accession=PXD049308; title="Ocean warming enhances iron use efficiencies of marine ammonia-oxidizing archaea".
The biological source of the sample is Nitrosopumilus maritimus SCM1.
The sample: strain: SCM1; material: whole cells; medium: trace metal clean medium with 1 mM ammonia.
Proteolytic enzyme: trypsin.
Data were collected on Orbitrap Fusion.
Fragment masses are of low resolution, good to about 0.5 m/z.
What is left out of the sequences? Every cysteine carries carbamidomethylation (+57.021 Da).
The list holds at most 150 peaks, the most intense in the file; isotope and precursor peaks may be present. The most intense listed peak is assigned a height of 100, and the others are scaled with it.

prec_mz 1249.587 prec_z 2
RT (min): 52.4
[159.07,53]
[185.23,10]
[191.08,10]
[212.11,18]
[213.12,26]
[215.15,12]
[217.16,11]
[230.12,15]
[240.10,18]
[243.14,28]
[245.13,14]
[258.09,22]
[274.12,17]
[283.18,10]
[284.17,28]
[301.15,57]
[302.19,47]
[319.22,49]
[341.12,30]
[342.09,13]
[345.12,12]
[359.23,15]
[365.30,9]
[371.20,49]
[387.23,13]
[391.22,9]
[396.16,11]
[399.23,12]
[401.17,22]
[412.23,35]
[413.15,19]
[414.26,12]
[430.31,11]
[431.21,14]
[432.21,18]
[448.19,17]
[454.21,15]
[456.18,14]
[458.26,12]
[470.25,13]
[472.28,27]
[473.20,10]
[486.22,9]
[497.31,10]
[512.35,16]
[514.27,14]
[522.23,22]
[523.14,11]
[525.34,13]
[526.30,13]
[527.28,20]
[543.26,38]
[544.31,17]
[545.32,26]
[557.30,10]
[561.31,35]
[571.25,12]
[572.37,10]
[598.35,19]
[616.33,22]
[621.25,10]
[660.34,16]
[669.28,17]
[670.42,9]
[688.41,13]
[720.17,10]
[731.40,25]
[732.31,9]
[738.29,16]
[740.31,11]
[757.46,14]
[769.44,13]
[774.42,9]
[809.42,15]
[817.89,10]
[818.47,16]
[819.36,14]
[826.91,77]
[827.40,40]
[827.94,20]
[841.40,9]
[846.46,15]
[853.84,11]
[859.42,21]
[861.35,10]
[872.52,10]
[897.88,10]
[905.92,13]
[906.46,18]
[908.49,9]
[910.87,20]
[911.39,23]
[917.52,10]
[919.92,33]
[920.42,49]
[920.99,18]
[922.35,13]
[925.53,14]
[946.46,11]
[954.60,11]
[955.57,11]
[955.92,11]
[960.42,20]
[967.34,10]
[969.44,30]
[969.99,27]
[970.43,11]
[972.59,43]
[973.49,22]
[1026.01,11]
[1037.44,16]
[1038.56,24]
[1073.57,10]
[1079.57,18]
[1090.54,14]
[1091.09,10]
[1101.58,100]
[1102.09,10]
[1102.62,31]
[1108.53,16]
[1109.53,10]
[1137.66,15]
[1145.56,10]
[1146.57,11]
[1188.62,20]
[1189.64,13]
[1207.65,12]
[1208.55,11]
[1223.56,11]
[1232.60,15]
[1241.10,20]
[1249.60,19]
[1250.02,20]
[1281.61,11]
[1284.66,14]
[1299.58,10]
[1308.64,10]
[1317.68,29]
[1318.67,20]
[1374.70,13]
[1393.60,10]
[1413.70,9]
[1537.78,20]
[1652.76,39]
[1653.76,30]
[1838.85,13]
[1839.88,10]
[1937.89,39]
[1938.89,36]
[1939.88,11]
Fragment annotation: 191.08 -> y2 +TA | 319.22 -> y3 +Q | 448.19 -> y4 +E | 561.31 -> y5 +L | 660.34 -> y6 +V | 846.46 -> y7 +W | 274.12 -> b3 +TGD | 345.12 -> b4 +A | 432.21 -> b5 +S | 545.32 -> b6 +L | 616.33 -> b7 +A | 731.40 -> b8 +D | 859.42 -> b9 +K | 972.59 -> b10 +L | 1101.58 -> b11 +E | 1188.62 -> b12 +S | 1317.68 -> b13 +E | 1374.70 -> b14 +G | 1537.78 -> b15 +Y | 1652.76 -> b16 +D | 826.91 -> b16 2+ | 1838.85 -> b17 +W | 919.92 -> b17 2+ | 1937.89 -> b18 +V | 301.15 -> y3-H2O | 431.21 -> y4-NH3 | 543.26 -> y5-H2O | 527.28 -> b6-H2O | 598.35 -> b7-H2O | 841.40 -> b9-H2O | 954.60 -> b10-H2O | 955.57 -> b10-NH3 | 732.31 -> b8 isotope | 973.49 -> b10 isotope | 1189.64 -> b12 isotope | 1318.67 -> b13 isotope | 1653.76 -> b16 isotope | 1839.88 -> b17 isotope | 1938.89 -> b18 isotope
Sequence: TGDASLADKLESEGYDWVLEQTA
Probability correct: 0.99
Molecular formula: C108H164N26O42
Theoretical neutral mass: 2497.1496 Da
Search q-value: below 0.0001
Precursor neutral mass: 2497.159 Da
Order not fixed by the main ion series: T1-D3, T22-A23